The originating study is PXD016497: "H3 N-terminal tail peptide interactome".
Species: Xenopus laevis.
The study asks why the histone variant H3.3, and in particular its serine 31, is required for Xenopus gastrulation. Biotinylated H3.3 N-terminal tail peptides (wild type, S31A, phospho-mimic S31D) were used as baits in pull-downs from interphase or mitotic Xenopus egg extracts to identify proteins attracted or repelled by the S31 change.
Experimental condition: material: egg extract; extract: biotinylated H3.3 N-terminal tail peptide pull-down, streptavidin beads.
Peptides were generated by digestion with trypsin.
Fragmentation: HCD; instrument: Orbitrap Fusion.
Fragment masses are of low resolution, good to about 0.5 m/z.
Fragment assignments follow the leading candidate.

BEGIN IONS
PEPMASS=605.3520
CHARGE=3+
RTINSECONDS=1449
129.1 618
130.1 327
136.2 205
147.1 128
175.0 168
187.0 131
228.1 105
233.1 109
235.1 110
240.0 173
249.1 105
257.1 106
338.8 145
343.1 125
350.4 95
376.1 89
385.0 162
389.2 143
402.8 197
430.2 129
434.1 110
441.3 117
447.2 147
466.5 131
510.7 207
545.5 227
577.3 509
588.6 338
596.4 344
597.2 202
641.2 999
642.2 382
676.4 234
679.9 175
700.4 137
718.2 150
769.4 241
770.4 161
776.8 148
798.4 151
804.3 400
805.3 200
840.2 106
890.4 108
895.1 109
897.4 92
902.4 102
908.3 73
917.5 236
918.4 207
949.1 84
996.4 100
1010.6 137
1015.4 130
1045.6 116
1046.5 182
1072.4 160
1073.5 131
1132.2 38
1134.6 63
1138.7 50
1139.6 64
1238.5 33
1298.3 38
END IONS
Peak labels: 175.0: y1; 430.2: y4; 641.2: y6; 769.4: y7; 897.4: y8; 1010.6: y9; 1138.7: y10; 228.1: b2; 577.3: b5; 676.4: b6; 338.8: b6++; 804.3: b7; 402.8: b7++; 917.5: b8; 1045.6: b9; 129.1: a1; 136.2: immonium Y; 642.2: y6 13C; 805.3: b7 13C
Best candidate: RASVYVQLQKPNAAIR
Certainty: secure, 99%
Other possibilities: -
Modifications: none | Molecular formula: C80H136N26O22 | Precursor mass error: +1.1 ppm | Matched intensity: 45% | Backbone bonds with an ion: 9 of 15 | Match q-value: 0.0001